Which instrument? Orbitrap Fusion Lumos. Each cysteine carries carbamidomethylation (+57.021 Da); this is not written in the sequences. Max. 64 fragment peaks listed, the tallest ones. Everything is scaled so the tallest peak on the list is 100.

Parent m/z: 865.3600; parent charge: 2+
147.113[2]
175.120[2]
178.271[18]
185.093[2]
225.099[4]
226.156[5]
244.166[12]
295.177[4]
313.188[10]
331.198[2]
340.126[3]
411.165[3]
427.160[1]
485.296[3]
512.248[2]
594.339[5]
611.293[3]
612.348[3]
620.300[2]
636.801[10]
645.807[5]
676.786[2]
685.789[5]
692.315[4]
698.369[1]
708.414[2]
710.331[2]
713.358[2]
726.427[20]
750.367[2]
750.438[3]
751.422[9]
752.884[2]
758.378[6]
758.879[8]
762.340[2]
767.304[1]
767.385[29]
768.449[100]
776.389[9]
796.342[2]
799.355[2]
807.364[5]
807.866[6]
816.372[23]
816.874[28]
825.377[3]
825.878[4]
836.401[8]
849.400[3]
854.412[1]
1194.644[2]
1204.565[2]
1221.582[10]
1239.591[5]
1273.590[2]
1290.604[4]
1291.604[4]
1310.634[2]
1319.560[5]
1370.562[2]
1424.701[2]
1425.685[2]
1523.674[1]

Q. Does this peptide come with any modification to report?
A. Yes. Modification list: phosphorylation on S8 and phosphorylation on S12.

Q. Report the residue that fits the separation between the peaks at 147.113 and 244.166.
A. The interval measures 97.053 and matches proline (P), residue mass 97.053.

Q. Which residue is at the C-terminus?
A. It is lysine (K).

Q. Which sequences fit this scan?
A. HSDSIARS[+79.9663]PCKS[+79.9663]PK (confidence 98%)

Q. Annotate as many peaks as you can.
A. b7+ = 767.385; parent-H3PO4++ isotope = 816.874; parent-H3PO4++ = 816.372; y2+ = 244.166; y3-H3PO4+ = 313.188; b11-H3PO4+ = 1221.582; b8-H3PO4+ = 836.401; y2-H2O+ = 226.156; b11+ = 1319.560; b2+ = 225.099; b3+ = 340.126; y3+ = 411.165; y6+ = 796.342; y1+ = 147.113; b4+ = 427.160; y6-H3PO4+ = 698.369

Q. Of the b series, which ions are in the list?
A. b2, b3, b4, b7 and b11.